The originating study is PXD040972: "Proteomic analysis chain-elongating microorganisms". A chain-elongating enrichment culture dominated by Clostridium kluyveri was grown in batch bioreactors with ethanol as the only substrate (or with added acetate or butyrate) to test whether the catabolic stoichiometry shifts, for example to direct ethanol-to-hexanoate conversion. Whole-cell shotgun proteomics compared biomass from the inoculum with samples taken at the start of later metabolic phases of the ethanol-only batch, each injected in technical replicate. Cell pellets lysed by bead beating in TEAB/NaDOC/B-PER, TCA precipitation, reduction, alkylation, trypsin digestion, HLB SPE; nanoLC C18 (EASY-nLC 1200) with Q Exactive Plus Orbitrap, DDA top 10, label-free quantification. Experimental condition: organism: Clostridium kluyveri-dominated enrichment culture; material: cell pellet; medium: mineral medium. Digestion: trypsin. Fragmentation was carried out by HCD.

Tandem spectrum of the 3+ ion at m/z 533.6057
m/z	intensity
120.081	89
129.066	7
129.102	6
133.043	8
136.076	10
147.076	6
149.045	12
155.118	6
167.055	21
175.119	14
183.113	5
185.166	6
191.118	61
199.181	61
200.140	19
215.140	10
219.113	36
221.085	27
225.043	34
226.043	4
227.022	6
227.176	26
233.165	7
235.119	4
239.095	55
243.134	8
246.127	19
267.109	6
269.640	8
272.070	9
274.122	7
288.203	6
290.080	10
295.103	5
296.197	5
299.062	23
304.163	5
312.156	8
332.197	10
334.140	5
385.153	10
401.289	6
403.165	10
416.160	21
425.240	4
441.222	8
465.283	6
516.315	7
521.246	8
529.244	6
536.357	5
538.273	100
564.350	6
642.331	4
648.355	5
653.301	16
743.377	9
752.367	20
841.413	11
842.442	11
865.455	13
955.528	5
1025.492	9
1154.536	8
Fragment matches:
175.12  y1+ +R
304.16  y2+ +E
441.22  y3+ +H
538.27  y4+ +P
269.64  y4++
653.30  y5+ +D
752.37  y6+ +V
865.46  y7+ +I
1025.49  y8+ +C(+57.02)
1154.54  y9+ +E
219.11  b2+ +AF
332.20  b3+ +L
521.25  y4-NH3+
191.12  a2+
199.18  LI-CO internal
215.14  IE-CO internal
227.18  LI internal
235.12  PH internal
243.13  IE internal
246.13  C(+57.02)I-CO internal
267.11  HE internal
272.07  EC(+57.02)-H2O internal
274.12  C(+57.02)I internal
290.08  EC(+57.02) internal
312.16  VDP internal
385.15  IEC(+57.02)-H2O internal
403.17  IEC(+57.02) internal
425.24  IVDP internal
120.08  imm(F)
133.04  imm(C(cam))
Putative peptide: AFLIEC(+57.02)IVDPHER
Match probability: 0.99
Lower-ranked matches: none in contention
Modified residues: carbamidomethylation on C6
Chemical formula: C71H111N19O21S
Precursor error: +1.9 ppm
Intensity explained: 62%